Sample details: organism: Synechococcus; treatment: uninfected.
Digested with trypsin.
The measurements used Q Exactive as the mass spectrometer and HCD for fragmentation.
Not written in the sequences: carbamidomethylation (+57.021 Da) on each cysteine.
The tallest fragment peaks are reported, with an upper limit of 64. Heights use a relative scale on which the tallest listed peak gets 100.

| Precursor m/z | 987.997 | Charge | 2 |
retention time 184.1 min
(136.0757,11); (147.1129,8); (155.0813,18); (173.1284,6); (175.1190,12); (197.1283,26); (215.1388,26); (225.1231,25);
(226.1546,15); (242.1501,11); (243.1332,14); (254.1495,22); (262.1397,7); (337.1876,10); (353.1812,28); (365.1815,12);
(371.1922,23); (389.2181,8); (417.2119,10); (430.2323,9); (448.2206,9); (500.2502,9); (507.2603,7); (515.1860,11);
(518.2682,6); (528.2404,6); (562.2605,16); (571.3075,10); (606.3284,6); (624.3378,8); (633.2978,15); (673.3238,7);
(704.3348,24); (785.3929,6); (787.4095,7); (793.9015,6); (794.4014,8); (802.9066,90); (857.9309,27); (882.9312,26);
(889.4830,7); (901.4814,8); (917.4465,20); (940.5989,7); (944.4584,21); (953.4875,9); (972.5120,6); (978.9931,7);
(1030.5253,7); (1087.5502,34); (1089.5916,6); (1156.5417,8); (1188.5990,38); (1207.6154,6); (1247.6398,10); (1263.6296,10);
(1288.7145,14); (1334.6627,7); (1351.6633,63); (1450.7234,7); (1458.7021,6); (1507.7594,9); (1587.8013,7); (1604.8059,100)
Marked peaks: 147.1129 is y1 | 262.1397 is y2 | 448.2206 is y3 | 562.2605 is y4 | 633.2978 is y5 | 704.3348 is y6 | 917.4465 is y8 | 1030.5253 is y9 | 1087.5502 is y10 | 1188.5990 is y11 | 1351.6633 is y12 | 1450.7234 is y13 | 1507.7594 is y14 | 1604.8059 is y15 | 802.9066 is y15++ | 243.1332 is b2 | 371.1922 is b3 | 624.3378 is b6 | 785.3929 is y7-H2O | 793.9015 is y15-H2O++ | 794.4014 is y15-NH3++ | 857.9309 is y16-H2O++ | 225.1231 is b2-H2O | 353.1812 is b3-H2O | 507.2603 is b5-H2O | 606.3284 is b6-H2O | 215.1388 is a2 | 978.9931 is prec-H2O++ | 155.0813 is PG internal | 242.1501 is IQ internal | 254.1495 is PGV internal | 417.2119 is PGVY internal | 136.0757 is imm(Y)
Assignment: EIQPGVYTGLNVAANWDK, 99%
Bonds covered: 15 of 17
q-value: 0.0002